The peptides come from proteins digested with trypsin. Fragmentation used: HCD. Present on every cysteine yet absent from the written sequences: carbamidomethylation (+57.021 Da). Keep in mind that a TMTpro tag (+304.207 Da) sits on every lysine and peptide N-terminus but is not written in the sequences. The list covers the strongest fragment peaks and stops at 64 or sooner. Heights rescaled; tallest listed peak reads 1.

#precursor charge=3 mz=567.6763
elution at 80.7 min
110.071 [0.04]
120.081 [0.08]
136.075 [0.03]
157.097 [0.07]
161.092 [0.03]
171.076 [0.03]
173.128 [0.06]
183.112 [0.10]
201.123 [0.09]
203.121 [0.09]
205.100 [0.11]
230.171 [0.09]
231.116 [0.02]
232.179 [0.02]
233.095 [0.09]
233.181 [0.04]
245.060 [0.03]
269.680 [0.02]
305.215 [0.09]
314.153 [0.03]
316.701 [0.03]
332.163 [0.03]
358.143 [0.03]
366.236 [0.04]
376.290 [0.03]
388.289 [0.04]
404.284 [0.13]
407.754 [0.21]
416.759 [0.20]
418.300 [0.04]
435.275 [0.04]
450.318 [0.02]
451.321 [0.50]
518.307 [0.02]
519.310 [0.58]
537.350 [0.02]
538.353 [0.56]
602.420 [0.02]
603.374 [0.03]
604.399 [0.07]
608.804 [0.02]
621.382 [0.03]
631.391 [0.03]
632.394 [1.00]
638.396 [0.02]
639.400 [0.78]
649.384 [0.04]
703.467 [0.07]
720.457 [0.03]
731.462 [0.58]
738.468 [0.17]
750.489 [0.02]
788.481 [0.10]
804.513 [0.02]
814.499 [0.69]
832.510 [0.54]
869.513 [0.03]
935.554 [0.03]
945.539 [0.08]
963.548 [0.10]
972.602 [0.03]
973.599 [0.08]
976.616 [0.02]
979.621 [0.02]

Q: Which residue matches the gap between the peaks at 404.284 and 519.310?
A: Delta = 115.026; match: aspartate (D) (residue mass 115.027).

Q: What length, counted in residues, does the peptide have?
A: Its length is 10 residues.

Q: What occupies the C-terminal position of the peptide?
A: K = lysine.

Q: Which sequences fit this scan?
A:
1) VDLVTMVTSK: 99%

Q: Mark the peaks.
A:
451.321 → y1
538.353 → y2
269.680 → y2++
639.400 → y3
738.468 → y4
869.513 → y5
404.284 → b1
519.310 → b2
632.394 → b3
731.462 → b4
832.510 → b5
963.548 → b6
720.457 → y4-H2O
814.499 → b5-H2O
945.539 → b6-H2O
376.290 → a1
604.399 → a3
703.467 → a4
804.513 → a5
935.554 → a6
173.128 → int. VT-CO
183.112 → int. VT-H2O
201.123 → int. VT
203.121 → int. MV-CO
205.100 → int. TM-CO
231.116 → int. MV
233.095 → int. TM
314.153 → int. VTM-H2O
332.163 → int. VTM
305.215 → tag ion

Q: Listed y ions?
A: y1, y2, y3, y4 and y5.

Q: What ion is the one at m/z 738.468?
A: That peak, m/z 738.468, is y4: the last 4 residues (VTSK), charge 1+.

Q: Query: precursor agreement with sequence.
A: The m/z calculates to 567.6753, so the error is +1.8 ppm.

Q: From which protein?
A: Glutamine-dependent NAD(+) synthetase (NADSYN1, Q6IA69), residues 213 to 222.